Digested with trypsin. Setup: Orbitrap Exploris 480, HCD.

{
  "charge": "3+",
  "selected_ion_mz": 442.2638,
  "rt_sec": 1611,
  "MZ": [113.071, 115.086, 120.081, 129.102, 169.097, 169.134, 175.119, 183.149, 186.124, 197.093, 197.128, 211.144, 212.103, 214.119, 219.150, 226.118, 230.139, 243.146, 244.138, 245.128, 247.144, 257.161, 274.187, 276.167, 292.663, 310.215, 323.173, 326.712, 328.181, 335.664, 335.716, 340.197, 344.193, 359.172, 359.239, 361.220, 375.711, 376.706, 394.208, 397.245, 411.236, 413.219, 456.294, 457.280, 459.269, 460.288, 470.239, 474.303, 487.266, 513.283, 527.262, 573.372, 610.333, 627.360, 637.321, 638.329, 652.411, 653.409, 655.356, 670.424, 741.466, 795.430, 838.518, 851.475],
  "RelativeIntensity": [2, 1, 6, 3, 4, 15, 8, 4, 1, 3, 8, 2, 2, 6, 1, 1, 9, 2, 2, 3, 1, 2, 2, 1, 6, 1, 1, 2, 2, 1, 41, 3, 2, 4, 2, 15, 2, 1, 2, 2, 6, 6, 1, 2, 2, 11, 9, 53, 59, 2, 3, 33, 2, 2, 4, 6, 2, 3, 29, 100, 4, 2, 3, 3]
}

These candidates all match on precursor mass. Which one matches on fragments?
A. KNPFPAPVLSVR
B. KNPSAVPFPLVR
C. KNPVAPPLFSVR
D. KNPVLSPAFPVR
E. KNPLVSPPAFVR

A, namely KNPFPAPVLSVR. Per candidate, the matched b and y ions number 18 for A, 5 for B, 5 for C, 5 for D and 4 for E.

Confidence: 0.99
Peak assignments:
m/z 113.071: b2-H2O 2+
m/z 120.081: imm. F
m/z 169.097: int. PA
m/z 169.134: int. PV-CO
m/z 175.119: y1
m/z 197.128: int. PV
m/z 212.103: int. NP
m/z 226.118: b2-NH3
m/z 243.146: b2
m/z 244.138: b4 2+
m/z 245.128: int. PF
m/z 257.161: y2-NH3
m/z 274.187: y2
m/z 292.663: b5 2+
m/z 310.215: int. PVL
m/z 323.173: b3-NH3
m/z 326.712: y6-H2O 2+
m/z 328.181: b6 2+
m/z 335.716: y6 2+
m/z 340.197: b3
m/z 344.193: y3-NH3
m/z 359.172: int. NPF
m/z 361.220: y3
m/z 376.706: b7 2+
m/z 397.245: int. PVLS
m/z 413.219: int. PFPA
m/z 456.294: y4-H2O
m/z 457.280: y4-NH3
m/z 459.269: a4
m/z 470.239: b4-NH3
m/z 474.303: y4
m/z 487.266: b4
m/z 573.372: y5
m/z 627.360: a6
m/z 638.329: b6-NH3
m/z 652.411: y6-H2O
m/z 655.356: b6
m/z 670.424: y6
m/z 741.466: y7
m/z 838.518: y8
m/z 851.475: b8